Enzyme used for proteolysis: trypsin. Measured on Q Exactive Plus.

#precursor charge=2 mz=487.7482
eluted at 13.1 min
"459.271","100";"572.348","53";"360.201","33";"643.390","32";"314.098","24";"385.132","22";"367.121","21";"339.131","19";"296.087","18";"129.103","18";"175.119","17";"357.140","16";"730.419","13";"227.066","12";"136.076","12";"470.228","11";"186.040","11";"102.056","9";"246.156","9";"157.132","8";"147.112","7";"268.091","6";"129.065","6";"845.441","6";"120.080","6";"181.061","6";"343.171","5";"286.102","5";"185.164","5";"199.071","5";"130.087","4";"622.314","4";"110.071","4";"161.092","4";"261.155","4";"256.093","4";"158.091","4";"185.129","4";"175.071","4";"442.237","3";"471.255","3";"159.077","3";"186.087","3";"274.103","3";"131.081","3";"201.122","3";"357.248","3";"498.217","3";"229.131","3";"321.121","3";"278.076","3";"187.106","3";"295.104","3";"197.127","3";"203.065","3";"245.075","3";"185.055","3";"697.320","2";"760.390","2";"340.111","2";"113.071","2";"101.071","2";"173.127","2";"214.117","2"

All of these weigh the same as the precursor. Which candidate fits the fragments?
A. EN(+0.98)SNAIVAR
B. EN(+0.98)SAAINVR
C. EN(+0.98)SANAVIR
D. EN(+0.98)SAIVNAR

D.

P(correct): 99%
What each peak is: 102.056 a1, 131.081 internal SA-CO, 157.132 internal AI-CO, 158.091 y1-NH3, 159.077 internal SA, 175.071 internal N(+0.98)S-CO, 175.119 y1, 185.055 internal N(+0.98)S-H2O, 185.129 internal AI, 186.087 internal NA, 203.065 internal N(+0.98)S, 214.117 internal VN, 227.066 b2-H2O, 229.131 y2-NH3, 245.075 b2, 246.156 y2, 256.093 internal N(+0.98)SA-H2O, 274.103 internal N(+0.98)SA, 314.098 b3-H2O, 343.171 y3-NH3, 360.201 y3, 385.132 b4-H2O, 442.237 y4-NH3, 459.271 y4, 498.217 b5-H2O, 572.348 y5, 643.390 y6, 730.419 y7, 845.441 y8